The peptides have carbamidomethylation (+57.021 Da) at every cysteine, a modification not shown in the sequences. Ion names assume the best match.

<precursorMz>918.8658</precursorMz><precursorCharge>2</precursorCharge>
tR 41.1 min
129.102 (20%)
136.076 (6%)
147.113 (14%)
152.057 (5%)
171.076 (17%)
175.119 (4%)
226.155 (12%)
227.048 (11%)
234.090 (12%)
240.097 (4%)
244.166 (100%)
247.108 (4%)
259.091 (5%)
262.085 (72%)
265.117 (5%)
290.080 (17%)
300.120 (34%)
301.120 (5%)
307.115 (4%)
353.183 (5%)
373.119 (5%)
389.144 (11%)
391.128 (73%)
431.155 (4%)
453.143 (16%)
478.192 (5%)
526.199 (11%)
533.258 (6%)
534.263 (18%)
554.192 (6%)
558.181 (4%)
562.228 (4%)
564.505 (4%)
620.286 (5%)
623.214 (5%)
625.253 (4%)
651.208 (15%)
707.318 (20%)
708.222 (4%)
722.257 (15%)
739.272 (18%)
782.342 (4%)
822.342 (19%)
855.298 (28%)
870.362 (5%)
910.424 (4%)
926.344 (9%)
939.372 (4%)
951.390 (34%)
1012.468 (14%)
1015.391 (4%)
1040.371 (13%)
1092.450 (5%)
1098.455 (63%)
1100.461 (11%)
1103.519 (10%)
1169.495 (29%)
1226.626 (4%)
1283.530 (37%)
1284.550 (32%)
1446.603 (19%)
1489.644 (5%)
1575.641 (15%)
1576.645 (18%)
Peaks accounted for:
ion	m/z
y1	147.11
y2	244.17
y5	533.26
y6	620.29
y7	707.32
y8	822.34
y9	951.39
y10	1098.46
y11	1169.50
y12	1283.53
y13	1446.60
y14	1575.64
b2	262.09
b3	391.13
b4	554.19
b6	739.27
b8	1015.39
y1-H2O	129.10
y2-H2O	226.16
b3-H2O	373.12
b5-NH3	651.21
a2	234.09
a4	526.20
internal CE	290.08
internal SDP	300.12
internal CEY	453.14
internal EYNA	478.19
imm. Y	136.08
y14 isotope	1576.65
Best hit: TCEYNAFEDSSSSDPK 99%
Modified residues: only the fixed ones
Calculated mass: 1835.7156 Da
Precursor mass error: +0.8 ppm
Intensity explained: 71%
Backbone bonds with an ion: 12 of 15
From protein: E3 ubiquitin-protein ligase TRIM22 (TRIM22, Q8IYM9)
Location: 415-430
Organism: Homo sapiens
Measured neutral mass: 1835.717 Da
Order not shown by the fragments: T1-C2, S12-D14

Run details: The biological source of the sample is Homo sapiens. Sample conditions: material: peripheral blood mononuclear cell nuclear extract; treatment: none (nuclear proteome); extract: nuclear extract, FASP digest; method: label-free, SAX fractionation; fraction: SAX pH 3. Method used for fragmentation: HCD.